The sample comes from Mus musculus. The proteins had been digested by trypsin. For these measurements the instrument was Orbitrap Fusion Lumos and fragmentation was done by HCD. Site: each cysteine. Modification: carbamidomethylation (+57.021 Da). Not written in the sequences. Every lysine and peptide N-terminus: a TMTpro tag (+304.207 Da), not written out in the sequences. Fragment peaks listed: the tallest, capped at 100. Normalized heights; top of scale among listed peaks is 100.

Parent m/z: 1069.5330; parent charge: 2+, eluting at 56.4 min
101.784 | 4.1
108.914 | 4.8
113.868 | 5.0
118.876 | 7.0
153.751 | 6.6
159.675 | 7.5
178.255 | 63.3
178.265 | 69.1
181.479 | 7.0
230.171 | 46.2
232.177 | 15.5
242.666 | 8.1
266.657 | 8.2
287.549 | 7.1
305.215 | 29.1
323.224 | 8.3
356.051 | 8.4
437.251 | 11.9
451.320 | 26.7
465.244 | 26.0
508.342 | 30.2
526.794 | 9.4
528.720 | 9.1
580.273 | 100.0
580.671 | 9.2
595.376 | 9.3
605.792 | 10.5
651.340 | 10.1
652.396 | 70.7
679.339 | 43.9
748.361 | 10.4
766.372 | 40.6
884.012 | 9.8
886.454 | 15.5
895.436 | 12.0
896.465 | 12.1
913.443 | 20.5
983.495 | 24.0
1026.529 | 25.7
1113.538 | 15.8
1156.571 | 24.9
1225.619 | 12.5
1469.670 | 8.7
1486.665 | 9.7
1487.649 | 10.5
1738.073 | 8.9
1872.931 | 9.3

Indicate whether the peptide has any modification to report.
No.

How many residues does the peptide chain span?
Peptide length = 14 residues.

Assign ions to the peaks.
y1 451.320 | y2 508.342 | y3 595.376 | y4 652.396 | y6 896.465 | y7 983.495 | y9 1225.619 | b1 465.244 | b2 580.273 | b3 679.339 | b4 766.372 | b5 913.443 | b6 1026.529 | b10 1486.665 | b4-H2O 748.361 | b5-H2O 895.436 | a1 437.251 | a3 651.340 | tag ion 305.215

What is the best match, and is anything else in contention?
CDVSFLESEDGSGK
Probability: 99%

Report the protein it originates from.
Hexokinase-2 (Hk2, O08528), residues 886 to 899.

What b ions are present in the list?
b1, b2, b3, b4, b5, b6 and b10.

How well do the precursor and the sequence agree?
By calculation the m/z is 1069.5320, which means an error of +0.9 ppm.

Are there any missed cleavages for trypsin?
Zero missed sites.